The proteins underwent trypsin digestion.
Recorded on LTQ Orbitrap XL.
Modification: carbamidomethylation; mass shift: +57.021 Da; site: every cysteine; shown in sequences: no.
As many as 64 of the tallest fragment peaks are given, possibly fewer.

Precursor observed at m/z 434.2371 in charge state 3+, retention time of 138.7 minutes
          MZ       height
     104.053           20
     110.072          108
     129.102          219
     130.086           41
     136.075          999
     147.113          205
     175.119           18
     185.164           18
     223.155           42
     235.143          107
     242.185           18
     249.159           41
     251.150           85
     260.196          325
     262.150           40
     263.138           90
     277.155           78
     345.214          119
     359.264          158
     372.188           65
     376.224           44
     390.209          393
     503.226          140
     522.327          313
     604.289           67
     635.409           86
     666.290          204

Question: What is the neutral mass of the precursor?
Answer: (m/z − 1.00728) × 3 = 1299.689 Da.

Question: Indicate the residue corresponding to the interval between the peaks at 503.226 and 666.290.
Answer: The separation is 163.064, consistent with tyrosine (Y) at residue mass 163.063.

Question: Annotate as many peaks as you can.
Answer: y1 147.11, y2 260.20, y3 359.26, y4 522.33, y5 635.41, b3 372.19, b4 503.23, b5 666.29, y1-H2O 129.10, y1-NH3 130.09, y2-H2O 242.19, internal YV-CO 235.14, internal YL-CO 249.16, internal YV 263.14, internal YL 277.16, internal LYV 376.22, imm. M 104.05, imm. Y 136.08

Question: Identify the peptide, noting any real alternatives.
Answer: KNEMYLYVLK [99%]

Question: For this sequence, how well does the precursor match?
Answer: The m/z calculates to 434.2372, so the error is -0.2 ppm.

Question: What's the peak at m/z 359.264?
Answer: The m/z 359.264 peak is y3, meaning the last 3 residues (VLK), charge 1+.